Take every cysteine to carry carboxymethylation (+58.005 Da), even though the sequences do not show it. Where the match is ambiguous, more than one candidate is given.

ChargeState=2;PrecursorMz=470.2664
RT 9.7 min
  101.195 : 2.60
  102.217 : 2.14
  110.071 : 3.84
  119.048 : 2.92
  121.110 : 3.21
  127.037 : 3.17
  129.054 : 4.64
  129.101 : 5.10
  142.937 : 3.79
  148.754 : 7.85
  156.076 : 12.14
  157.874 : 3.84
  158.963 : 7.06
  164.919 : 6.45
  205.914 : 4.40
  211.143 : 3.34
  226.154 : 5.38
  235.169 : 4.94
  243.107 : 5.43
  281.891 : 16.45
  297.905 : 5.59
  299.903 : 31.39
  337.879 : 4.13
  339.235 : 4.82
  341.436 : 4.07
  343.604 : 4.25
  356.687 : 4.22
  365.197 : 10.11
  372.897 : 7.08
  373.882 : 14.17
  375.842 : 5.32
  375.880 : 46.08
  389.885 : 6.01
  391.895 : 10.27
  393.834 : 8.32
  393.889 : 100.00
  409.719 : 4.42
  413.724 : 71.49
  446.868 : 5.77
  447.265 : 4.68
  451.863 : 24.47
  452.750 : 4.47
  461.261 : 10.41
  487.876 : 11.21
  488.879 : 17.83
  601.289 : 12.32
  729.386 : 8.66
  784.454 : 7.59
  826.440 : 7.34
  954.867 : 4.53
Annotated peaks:
ion	m/z
imm(H)	110.071
y1	156.076
b2	211.143
y2	243.107
b3	339.235
y6-NH3^2	356.687
y6^2	365.197
y7^2	413.724
p-H2O^2	461.261
y5	601.289
y6	729.386
b7	784.454
y7	826.440
Top hit: LPKKTESH
How sure: almost certain
Lower-ranked matches: none found
Modifications: none
Formula: C41H70N12O13
Precursor error: -0.3 ppm
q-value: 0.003
Neutral mass: 938.518 Da
Order not shown by the fragments: K4-E6

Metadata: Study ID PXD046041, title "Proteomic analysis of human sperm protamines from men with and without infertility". Species sampled: Homo sapiens. Conditions of this sample: material: sperm; extract: acid-extracted protamines, gel bands of protamine 1 and 2. Proteolysis was carried out with chymotrypsin. Mass spectrometer: Orbitrap Fusion Lumos.